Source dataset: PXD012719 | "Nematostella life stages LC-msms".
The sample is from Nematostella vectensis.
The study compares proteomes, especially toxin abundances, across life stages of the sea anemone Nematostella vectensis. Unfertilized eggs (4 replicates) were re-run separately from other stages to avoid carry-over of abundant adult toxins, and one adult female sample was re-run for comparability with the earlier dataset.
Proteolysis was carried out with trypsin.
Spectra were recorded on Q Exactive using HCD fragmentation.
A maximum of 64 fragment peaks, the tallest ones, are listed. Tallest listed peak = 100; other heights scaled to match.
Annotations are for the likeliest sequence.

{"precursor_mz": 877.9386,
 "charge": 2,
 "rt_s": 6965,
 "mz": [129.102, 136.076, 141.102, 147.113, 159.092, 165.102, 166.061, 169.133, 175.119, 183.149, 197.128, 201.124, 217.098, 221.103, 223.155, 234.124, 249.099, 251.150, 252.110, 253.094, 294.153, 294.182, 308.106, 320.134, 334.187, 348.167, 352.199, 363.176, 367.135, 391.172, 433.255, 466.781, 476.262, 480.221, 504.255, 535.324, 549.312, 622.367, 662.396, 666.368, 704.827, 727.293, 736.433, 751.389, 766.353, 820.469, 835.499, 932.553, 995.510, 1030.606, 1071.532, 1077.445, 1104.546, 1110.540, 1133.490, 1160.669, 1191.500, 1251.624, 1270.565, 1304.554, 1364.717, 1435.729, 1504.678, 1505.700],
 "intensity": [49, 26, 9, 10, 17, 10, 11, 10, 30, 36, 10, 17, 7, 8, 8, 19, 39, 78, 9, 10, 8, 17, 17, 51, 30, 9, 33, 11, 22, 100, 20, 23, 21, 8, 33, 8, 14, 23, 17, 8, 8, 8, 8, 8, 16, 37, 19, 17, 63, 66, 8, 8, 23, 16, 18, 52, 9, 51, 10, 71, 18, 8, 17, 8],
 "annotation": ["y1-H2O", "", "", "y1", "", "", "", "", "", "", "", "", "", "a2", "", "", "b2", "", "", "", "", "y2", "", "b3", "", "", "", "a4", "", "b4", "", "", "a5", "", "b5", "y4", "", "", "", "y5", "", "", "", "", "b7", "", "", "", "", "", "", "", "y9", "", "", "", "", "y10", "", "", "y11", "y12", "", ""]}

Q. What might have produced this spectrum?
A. [Gln->pyro-Glu]-QHAAIFDVSHMLQFK
Reliability: 0.99

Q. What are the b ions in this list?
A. b2, b3, b4, b5 and b7.